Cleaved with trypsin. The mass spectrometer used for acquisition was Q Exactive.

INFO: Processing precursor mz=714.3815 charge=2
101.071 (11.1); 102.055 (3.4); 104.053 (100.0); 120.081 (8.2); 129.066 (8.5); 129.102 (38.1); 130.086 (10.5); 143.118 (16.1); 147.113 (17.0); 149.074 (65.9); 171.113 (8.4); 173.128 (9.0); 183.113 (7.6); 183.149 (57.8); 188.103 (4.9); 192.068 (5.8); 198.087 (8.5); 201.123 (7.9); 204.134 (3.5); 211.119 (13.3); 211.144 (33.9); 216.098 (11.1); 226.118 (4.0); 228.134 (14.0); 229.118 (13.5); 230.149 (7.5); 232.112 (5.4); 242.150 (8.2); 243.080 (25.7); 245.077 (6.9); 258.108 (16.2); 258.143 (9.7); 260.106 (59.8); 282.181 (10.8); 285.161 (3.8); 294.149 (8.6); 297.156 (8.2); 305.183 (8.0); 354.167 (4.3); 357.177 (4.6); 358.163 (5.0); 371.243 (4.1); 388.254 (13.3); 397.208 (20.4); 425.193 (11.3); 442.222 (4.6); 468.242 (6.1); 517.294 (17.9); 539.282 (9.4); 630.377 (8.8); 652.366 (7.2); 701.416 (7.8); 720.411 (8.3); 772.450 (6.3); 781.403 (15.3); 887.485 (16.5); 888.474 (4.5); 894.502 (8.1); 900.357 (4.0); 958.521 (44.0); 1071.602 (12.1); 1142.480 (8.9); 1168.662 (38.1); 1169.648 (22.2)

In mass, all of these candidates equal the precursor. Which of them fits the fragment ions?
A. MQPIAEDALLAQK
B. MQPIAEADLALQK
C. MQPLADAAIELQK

C, namely MQPLADAAIELQK. Count the b and y ions that match: 6 for A, 7 for B and 11 for C.

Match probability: 0.99
Peaks accounted for:
101.071	Imm-Q
102.055	Imm-E
104.053	Imm-M
129.102	y1-H2O
130.086	y1-NH3
147.113	y1
183.149	PL-CO internal
211.144	PL internal
226.118	QP internal
232.112	a2
242.150	LQ internal
243.080	b2-NH3
258.108	ADA internal
258.143	y2-NH3
260.106	b2
282.181	PLA internal
388.254	y3
397.208	PLAD internal
468.242	PLADA internal
517.294	y4
539.282	PLADAA internal
630.377	y5
701.416	y6
772.450	y7
887.485	y8
958.521	y9
1071.602	y10
1168.662	y11